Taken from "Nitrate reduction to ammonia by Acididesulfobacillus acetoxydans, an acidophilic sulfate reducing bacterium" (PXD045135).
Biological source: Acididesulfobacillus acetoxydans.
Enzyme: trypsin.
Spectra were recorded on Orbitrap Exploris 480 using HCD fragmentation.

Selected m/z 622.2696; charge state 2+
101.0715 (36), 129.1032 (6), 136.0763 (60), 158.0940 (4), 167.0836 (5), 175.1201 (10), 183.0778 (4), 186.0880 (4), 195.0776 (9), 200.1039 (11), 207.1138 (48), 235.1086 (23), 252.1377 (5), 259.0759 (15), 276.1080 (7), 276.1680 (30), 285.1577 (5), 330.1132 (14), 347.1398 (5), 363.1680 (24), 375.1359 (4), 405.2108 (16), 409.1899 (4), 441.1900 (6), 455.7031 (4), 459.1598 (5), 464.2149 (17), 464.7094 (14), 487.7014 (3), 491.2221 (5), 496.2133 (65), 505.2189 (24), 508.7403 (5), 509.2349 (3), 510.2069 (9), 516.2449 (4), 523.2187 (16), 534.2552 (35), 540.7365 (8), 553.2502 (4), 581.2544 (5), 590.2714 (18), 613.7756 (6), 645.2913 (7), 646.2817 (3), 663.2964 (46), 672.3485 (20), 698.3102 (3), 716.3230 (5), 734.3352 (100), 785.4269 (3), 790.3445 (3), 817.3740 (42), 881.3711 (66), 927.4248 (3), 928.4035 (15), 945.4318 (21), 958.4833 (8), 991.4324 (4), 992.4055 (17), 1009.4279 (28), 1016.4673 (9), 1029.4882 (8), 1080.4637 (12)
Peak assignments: y1 +R at 175.1201 | y2 +T at 276.1680 | y3 +E at 405.2108 | y4 +E at 534.2552 | y5 +E at 663.2964 | y6 +A at 734.3352 | y7 +M[Oxidation] at 881.3711 | y7^2 at 441.1900 | y8 +Q at 1009.4279 | y8^2 at 505.2189 | y9 +A at 1080.4637 | y9^2 at 540.7365 | b2 +YA at 235.1086 | b3 +Q at 363.1680 | b4 +M[Oxidation] at 510.2069 | y1-17 at 158.0940 | y4-18 at 516.2449 | y5-18 at 645.2913 | y6-18 at 716.3230 | y7-64 at 817.3740 | y7-64^2 at 409.1899 | y8-64 at 945.4318 | y8-17 at 992.4055 | y8-18^2 at 496.2133 | y9-64 at 1016.4673 | y9-64^2 at 508.7403 | b6-64 at 646.2817 | a2 at 207.1138 | p-64^2 at 590.2714 | AQ internal at 200.1039 | AQM[Oxidation] internal at 347.1398 | immonium Q at 101.0715 | immonium Y at 136.0763
Leading candidate: YAQM[Oxidation]AEEETR (0.99)
Modifications: oxidation on M4
Elemental formula: C50H78N14O21S
Calculated mass: 1242.5187 Da
Mass error: +4.8 ppm
Bond coverage: 9 of 9
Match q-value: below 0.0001
Protein: Ketoisovalerate oxidoreductase subunit VorB (DEACI_2534, A0A8S0W3Y4)
Position in protein: 229-238
Residues the ladder does not order: none